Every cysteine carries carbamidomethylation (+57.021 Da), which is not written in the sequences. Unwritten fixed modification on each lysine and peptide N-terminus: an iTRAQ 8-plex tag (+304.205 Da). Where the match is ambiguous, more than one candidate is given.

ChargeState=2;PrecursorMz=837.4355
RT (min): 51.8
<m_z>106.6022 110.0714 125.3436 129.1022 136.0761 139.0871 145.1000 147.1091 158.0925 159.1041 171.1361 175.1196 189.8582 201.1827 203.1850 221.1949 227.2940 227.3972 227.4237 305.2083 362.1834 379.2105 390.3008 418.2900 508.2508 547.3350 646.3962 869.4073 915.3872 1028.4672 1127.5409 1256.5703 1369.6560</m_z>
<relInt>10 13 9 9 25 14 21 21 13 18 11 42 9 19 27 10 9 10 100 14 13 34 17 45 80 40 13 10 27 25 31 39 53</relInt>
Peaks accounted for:
- 175.1196: y1 +R
- 379.2105: y3 +GF
- 508.2508: y4 +E
- 915.3872: y7 +YED
- 1028.4672: y8 +L
- 1127.5409: y9 +V
- 1256.5703: y10 +E
- 418.2900: b1 +I
- 547.3350: b2 +E
- 646.3962: b3 +V
- 158.0925: y1-NH3
- 362.1834: y3-NH3
- 390.3008: a1
- 136.0761: Y immonium
Candidate peptides: {"IEVLYEDEGFR": 0.99}
Theoretical neutral mass: 1672.8615 Da
Error: -3.0 ppm
Share of listed intensity explained: 53%
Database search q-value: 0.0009
Order not shown by the fragments: Y5-D7, G9-F10

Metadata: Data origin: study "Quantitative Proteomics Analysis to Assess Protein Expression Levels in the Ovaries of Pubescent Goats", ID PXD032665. The material is from Capra hircus. Sample details: strain: Anhui white goat; material: ovary; itraq mix: prepubertal and pubertal ovaries. Cleavage enzyme: trypsin. Data acquired on Q Exactive HF.